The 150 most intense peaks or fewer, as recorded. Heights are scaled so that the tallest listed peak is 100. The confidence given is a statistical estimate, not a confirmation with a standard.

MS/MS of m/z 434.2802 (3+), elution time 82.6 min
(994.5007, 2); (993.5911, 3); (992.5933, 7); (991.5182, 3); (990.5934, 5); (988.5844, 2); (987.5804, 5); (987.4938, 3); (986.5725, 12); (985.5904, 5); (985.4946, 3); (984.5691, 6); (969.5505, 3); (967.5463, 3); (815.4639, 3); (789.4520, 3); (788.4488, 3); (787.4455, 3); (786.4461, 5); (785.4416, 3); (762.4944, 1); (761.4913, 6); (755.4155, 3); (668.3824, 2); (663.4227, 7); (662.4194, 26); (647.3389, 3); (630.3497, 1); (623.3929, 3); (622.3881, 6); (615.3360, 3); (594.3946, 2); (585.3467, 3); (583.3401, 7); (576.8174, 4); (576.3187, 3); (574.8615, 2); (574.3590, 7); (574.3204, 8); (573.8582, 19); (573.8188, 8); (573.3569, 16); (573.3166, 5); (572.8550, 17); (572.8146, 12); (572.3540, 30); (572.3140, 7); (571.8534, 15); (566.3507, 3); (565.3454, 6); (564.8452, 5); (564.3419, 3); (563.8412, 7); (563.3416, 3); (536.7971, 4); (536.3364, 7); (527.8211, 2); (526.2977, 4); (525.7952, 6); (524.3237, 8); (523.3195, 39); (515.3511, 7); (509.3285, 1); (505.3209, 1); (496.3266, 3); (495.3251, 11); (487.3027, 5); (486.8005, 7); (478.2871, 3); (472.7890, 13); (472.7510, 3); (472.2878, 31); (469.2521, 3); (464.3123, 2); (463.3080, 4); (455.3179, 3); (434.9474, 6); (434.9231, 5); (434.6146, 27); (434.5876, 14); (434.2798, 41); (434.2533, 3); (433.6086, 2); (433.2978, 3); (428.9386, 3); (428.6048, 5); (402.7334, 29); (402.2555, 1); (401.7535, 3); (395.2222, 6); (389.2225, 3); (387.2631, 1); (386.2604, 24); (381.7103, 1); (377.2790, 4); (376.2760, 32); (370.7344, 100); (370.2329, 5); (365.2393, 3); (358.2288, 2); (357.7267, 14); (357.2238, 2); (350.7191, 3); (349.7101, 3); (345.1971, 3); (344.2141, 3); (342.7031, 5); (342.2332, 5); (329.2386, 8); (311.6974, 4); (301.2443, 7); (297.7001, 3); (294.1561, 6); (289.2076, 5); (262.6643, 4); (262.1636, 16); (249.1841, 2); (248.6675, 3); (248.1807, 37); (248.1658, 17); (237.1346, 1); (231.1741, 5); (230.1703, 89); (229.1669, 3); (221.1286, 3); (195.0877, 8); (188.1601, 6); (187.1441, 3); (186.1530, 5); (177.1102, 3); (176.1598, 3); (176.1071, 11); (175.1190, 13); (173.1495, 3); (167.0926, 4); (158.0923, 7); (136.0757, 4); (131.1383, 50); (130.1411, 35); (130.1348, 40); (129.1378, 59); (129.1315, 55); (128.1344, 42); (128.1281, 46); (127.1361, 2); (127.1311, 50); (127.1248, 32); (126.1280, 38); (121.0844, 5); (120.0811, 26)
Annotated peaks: Imm-F = 120.08; Imm-F M+1 = 121.08; reporter ion = 126.13; reporter ion = 127.12; reporter ion = 127.13; reporter ion = 127.14; reporter ion = 128.13; reporter ion = 128.13; reporter ion = 129.13; reporter ion = 129.14; reporter ion = 130.13; reporter ion = 130.14; reporter ion = 131.14; intact tag = 230.17; intact tag M+1 = 231.17; b3++ = 262.16; b3++ M+1 = 262.66; GHV internal = 294.16; a1+ = 301.24; b4++ = 311.70; b1+ = 329.24; y1+ = 376.28; y1+ M+1 = 377.28; b2+ = 386.26; b2+ M+1 = 387.26; precursor-NH3+++ = 428.60; precursor-NH3+++ M+1 = 428.94; precursor+++ = 434.28; precursor+++ M+1 = 434.61; precursor+++ M+2 = 434.95; y6-NH3++ = 478.29; y6++ = 486.80; y6++ M+1 = 487.30; a3+ = 495.33; a3+ M+1 = 496.33; y2-NH3+ = 515.35; b3+ = 523.32; b3+ M+1 = 524.32; a4+ = 594.39; b4+ = 622.39; b4+ M+1 = 623.39; y3-NH3+ = 662.42; y3-NH3+ M+1 = 663.42; y4-NH3+ = 761.49; y4-NH3+ M+1 = 762.49
ID: (+229.16)-VGHVFRK(+229.16)
Confidence: fairly confident, 90%
Other possibilities: none in contention
PTMs: a TMT 6/10/11-plex tag on the N-terminus and a TMT 6/10/11-plex tag on K7; Calculated mass: 1299.8181 Da; Precursor mass error: +0.5 ppm; Bond coverage: 5 of 6; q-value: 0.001; Order not shown by the fragments: F5-R6

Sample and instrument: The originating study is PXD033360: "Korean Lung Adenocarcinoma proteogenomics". The sample is from Homo sapiens. Conditions of this sample: material: lung tissue; clinical group: never-smoker lung adenocarcinoma without EGFR or ALK alteration; extract: tryptic peptides, high-pH reversed-phase fraction, global proteome; fraction: 3. Proteolysis: trypsin. Instrument: Q Exactive (fragmentation by HCD).